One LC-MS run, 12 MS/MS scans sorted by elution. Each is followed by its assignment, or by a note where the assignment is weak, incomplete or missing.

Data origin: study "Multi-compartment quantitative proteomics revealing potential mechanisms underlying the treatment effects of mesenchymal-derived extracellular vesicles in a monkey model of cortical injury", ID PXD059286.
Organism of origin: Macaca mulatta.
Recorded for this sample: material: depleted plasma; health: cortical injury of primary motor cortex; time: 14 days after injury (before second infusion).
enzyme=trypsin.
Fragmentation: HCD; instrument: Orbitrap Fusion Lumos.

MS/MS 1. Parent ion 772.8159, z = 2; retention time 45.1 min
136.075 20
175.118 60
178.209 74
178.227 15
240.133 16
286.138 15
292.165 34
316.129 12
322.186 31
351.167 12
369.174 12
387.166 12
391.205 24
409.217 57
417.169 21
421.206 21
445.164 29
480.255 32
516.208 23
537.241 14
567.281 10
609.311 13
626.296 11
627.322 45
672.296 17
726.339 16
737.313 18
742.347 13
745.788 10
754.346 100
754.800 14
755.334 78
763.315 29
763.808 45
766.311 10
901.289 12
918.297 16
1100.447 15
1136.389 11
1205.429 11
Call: YKEENDDFASFR, carrying an aluminium ion in place of three protons (+23.958 Da) at an undetermined site
Certainty: 90%
Ions assigned: {"immonium Y": 136.08, "y1": 175.12, "b2": 292.17, "y2": 322.19, "y3-H2O": 391.21, "y3": 409.22, "a3": 417.17, "b3": 445.16, "y4": 480.26, "y5-H2O": 609.31, "y5": 627.32, "y6": 742.35, "precursor-H2O++": 763.81, "b7": 918.30, "y9": 1100.45, "b10-H2O": 1205.43}

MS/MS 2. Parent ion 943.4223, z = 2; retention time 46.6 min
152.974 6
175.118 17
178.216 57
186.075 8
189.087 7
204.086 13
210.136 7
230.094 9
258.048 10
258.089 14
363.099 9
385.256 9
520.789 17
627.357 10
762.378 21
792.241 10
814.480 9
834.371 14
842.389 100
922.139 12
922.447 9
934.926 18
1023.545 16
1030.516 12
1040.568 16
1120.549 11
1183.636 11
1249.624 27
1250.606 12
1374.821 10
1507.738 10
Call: SDC(cam)PC(cam)PEPELC(cam)RPIR
Certainty: 90%
Ions assigned: {"y1": 175.12, "internal C(cam)P-CO": 230.09, "internal C(cam)P": 258.09, "b3": 363.10, "y3": 385.26, "y8++": 520.79, "y12++": 762.38, "y6": 814.48, "y13++": 842.39, "precursor-NH3++": 934.93, "y8-NH3": 1023.55, "y8": 1040.57, "y10-NH3": 1249.62}

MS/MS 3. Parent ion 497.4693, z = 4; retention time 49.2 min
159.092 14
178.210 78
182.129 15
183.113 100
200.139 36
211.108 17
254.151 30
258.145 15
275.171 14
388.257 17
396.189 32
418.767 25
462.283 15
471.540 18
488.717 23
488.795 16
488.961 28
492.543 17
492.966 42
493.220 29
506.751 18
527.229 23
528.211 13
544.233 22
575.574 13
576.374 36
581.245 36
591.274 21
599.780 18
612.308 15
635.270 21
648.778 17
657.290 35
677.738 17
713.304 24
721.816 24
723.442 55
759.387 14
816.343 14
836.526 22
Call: QVEGMEDWKQDSQLQK plus a calcium ion in place of two protons (+37.947 Da), site not determined
Certainty: 40%
Other contenders: something else (60%)
Ions assigned: {"immonium W": 159.09, "a2": 200.14, "b2-NH3": 211.11, "y2-NH3": 258.15, "y2": 275.17, "y3": 388.26, "b4-H2O": 396.19, "precursor-H2O++++": 492.97, "precursor-NH3++++": 493.22, "b5-H2O": 527.23, "b5-NH3": 528.21, "y13+++": 544.23, "y9-NH3++": 591.27, "y9++": 599.78, "y10-NH3++": 648.78, "y10++": 657.29, "y11-NH3++": 713.30, "y11++": 721.82}

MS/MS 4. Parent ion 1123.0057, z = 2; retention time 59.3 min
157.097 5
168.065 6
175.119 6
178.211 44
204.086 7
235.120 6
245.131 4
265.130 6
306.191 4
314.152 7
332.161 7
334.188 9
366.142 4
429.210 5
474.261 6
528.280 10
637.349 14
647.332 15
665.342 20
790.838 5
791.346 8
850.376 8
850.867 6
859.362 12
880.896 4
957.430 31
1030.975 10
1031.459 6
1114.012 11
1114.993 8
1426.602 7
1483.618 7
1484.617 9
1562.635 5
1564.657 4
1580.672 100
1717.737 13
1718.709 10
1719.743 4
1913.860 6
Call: SPFPVHPGTAEC(cam)C(cam)TTEGLER
Certainty: 90%
Ions assigned: {"a2": 157.10, "y1": 175.12, "internal HP": 235.12, "internal PF": 245.13, "b3-H2O": 314.15, "b3": 332.16, "internal PVH": 334.19, "b4": 429.21, "y4": 474.26, "b5": 528.28, "a6": 637.35, "b6-H2O": 647.33, "b6": 665.34, "y14++": 790.84, "y14++ M+1": 791.35, "y15-H2O++": 850.38, "y15-NH3++": 850.87, "y15++": 859.36, "y17++": 957.43, "y18++": 1030.98, "precursor-H2O++": 1114.01, "y12": 1426.60, "y13": 1483.62, "y13 M+1": 1484.62, "y14-H2O": 1562.64, "y14": 1580.67, "y15": 1717.74, "y17": 1913.86}

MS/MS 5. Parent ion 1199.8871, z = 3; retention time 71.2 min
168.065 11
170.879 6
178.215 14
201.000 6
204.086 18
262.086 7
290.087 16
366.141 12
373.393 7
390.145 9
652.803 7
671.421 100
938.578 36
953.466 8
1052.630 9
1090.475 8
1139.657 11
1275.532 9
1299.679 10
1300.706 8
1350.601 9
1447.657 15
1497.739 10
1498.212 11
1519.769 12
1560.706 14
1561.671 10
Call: TC(cam)QVN(deam)GRWSGQTAIC(cam)DNGAGYC(cam)SNPGIPIGTRK selected as M+1
Certainty: 85%
Other contenders: something else (15%)
Ions assigned: {"b2": 262.09, "b3": 390.15, "y6": 671.42, "y9": 938.58, "y10": 1052.63, "b9": 1090.48, "y11": 1139.66, "y12": 1299.68, "y14": 1519.77}

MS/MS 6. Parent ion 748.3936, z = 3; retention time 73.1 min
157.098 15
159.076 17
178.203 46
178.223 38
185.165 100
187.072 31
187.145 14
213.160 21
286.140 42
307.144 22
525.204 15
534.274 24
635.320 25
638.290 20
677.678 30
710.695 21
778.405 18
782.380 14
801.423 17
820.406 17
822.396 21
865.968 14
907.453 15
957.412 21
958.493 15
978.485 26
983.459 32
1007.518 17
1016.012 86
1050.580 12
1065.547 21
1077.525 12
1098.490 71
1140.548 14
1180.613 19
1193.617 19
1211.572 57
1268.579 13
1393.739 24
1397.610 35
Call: LVN(deam)GQSHISLSKAEFQDALGK
Certainty: 90%
Ions assigned: {"a2": 185.17, "b2": 213.16, "y19+++": 677.68, "y20+++": 710.70, "y7": 778.41, "y16++": 865.97, "y8": 907.45, "y18++": 958.49, "y9": 978.49, "y19-NH3++": 1007.52, "y19++": 1016.01, "y20++": 1065.55, "y11": 1193.62, "y13": 1393.74}

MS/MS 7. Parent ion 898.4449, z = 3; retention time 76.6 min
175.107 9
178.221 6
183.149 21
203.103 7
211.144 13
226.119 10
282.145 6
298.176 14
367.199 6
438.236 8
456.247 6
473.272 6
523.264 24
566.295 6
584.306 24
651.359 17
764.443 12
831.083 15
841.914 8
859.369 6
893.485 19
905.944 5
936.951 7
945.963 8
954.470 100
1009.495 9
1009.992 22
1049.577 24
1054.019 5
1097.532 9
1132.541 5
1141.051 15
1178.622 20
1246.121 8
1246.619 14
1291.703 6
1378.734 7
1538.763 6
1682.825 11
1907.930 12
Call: TTPLSSAQPQGSC(cam)SLEGVEIKGGSFR
Certainty: 99%
Ions assigned: {"a2": 175.11, "internal PL-CO": 183.15, "b2": 203.10, "internal PL": 211.14, "internal QP": 226.12, "b3-H2O": 282.15, "internal PLS": 298.18, "internal PLSSA": 456.25, "y5": 523.26, "internal PLSSAQ": 584.31, "y6": 651.36, "y7": 764.44, "y24+++": 831.08, "y16++": 841.91, "y8": 893.49, "y17++": 905.94, "y18-NH3++": 945.96, "y18++": 954.47, "y19-H2O++": 1009.50, "y19-NH3++": 1009.99, "y10": 1049.58, "y20++": 1054.02, "y21++": 1097.53, "y22-NH3++": 1132.54, "y22++": 1141.05, "y11": 1178.62, "y24++": 1246.12, "y24++ M+1": 1246.62, "y12": 1291.70, "y13": 1378.73, "y14": 1538.76, "y16": 1682.83, "y18": 1907.93}

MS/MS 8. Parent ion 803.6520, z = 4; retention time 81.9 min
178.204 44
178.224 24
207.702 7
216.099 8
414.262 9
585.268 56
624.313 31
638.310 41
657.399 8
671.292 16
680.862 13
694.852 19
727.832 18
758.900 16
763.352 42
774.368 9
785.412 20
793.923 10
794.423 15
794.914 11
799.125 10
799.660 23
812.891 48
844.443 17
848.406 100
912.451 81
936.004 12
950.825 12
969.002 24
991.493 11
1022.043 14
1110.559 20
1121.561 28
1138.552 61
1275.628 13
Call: SSTSPDRIFFHLKAVALGDGGHYTC(cam)RYR
Certainty: 40%
Other contenders: something else (60%)
Ions assigned: {"y9++": 585.27, "b11++": 638.31, "y11++": 671.29, "b12++": 694.85, "y12++": 727.83, "b13++": 758.90, "y13++": 763.35, "b14-H2O++": 785.41, "b14++": 794.42, "y14++": 812.89, "y15++": 848.41, "y16++": 912.45, "b17++": 936.00, "y17++": 969.00, "b9": 991.49, "b19++": 1022.04, "a10": 1110.56, "b10": 1138.55, "b11": 1275.63}

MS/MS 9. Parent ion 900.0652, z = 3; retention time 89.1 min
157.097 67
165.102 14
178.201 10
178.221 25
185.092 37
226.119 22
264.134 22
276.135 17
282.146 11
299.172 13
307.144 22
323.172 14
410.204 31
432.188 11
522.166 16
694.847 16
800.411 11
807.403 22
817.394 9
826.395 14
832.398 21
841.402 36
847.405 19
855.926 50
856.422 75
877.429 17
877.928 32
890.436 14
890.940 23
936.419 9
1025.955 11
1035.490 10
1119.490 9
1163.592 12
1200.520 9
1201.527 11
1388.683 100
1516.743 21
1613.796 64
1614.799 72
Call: FQGQWGTVC(cam)DDNFNIDHASVVC(cam)K selected as M+1
Certainty: 55%
Other contenders: something else (45%)
Ions assigned: {"b2": 276.14, "y2": 307.14, "y6-H2O++": 323.17, "y7": 800.41, "y18++": 1025.96}

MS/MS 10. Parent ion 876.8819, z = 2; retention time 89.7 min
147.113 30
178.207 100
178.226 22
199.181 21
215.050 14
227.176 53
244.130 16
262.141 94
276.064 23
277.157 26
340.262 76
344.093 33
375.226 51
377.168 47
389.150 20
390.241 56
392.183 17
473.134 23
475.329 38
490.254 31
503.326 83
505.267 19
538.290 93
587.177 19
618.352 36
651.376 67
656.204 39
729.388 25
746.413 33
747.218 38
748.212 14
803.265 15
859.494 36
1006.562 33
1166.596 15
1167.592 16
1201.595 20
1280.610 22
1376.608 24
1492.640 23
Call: C(pyrocam)AEENC(cam)FIQKLDDK
Certainty: 75%
Other contenders: something else (25%)
Ions assigned: {"y1": 147.11, "b2": 215.05, "y2-H2O": 244.13, "y2": 262.14, "b3": 344.09, "y3": 377.17, "b4": 473.13, "y4": 490.25, "b5": 587.18, "y5": 618.35, "y6-NH3": 729.39, "y6": 746.41, "b6": 747.22, "y7": 859.49, "y8": 1006.56, "y9": 1166.60, "y9 M+1": 1167.59, "b11": 1376.61}

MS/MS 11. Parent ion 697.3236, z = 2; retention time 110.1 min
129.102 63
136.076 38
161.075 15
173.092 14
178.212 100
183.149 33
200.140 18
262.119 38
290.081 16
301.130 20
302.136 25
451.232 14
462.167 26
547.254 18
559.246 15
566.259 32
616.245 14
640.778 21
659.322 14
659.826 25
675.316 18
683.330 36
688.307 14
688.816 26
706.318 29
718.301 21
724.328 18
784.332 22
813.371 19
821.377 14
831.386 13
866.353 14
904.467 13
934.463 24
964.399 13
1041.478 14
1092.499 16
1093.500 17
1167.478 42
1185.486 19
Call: LGMFNIYHC(cam)E(-h2o)K
Certainty: 30%
Other contenders: something else (70%)
Ions assigned: {"y1-H2O": 129.10, "immonium Y": 136.08, "y10++": 640.78, "b6-NH3": 659.32, "precursor-H2O++": 688.31, "precursor-NH3++": 688.82, "y5": 718.30, "y6-H2O": 813.37, "y6": 831.39, "y8": 1092.50, "y8 M+1": 1093.50}

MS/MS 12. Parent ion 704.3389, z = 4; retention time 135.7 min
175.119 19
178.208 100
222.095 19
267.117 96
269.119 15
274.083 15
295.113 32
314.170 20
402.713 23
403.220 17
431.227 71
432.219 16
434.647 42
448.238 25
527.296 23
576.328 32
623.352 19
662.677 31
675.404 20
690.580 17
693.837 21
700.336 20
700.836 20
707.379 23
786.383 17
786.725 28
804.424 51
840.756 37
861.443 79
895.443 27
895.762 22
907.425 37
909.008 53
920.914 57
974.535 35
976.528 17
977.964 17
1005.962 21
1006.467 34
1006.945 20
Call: MYYSAVDPTKDIFTGLIGPMKIC(cam)R + a calcium ion in place of two protons (+37.947 Da) (site open)
Certainty: 40%
Other contenders: something else (60%)
Ions assigned: {"y1": 175.12, "a2": 267.12, "b2": 295.11, "y6++": 402.71, "y7++": 431.23, "y3": 448.24, "y4": 576.33, "y11++": 623.35, "y5": 707.38, "y21+++": 786.38, "y6": 804.42, "y22+++": 840.76, "y7": 861.44, "b16++": 920.91, "y8": 974.54, "b18++": 1005.96, "b18++ M+1": 1006.47}